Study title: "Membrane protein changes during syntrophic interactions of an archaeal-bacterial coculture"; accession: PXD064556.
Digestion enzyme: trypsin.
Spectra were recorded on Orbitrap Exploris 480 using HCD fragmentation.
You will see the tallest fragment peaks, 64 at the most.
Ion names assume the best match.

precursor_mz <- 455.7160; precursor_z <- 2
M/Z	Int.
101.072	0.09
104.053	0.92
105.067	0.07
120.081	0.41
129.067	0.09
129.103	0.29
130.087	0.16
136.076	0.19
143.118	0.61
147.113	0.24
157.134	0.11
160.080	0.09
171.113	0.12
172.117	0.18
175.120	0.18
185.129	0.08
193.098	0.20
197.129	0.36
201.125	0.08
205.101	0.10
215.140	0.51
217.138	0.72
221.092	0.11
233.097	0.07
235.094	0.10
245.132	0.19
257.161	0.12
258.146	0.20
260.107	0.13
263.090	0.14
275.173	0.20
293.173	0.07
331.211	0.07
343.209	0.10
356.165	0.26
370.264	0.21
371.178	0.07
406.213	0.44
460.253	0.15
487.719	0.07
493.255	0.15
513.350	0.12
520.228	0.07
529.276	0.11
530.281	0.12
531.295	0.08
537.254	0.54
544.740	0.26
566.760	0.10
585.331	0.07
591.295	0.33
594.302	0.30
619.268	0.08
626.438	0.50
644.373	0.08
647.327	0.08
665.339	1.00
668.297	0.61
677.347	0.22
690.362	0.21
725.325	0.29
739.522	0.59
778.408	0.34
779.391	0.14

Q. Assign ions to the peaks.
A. 101.072 = imm(Q) | 104.053 = imm(M) | 129.103 = y(1)-H2O | 130.087 = y(1)-NH3 | 147.113 = y(1) | 215.140 = a(2) | 257.161 = y(2)-H2O | 258.146 = y(2)-NH3 | 275.173 = y(2) | 356.165 = b(3)-H2O | 406.213 = y(3) | 520.228 = y(4)-NH3 | 537.254 = y(4) | 668.297 = y(5)

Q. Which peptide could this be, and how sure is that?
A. EIMMMQK
Certainty: 0.99

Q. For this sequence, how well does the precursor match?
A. m/z calculated: 455.7134. Resulting error: +5.7 ppm.

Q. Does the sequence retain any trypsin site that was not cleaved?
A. No site was missed.

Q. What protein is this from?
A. A-type ATP synthase subunit A (atpA, Q6LYE7, Methanococcus maripaludis), residues 184 to 190.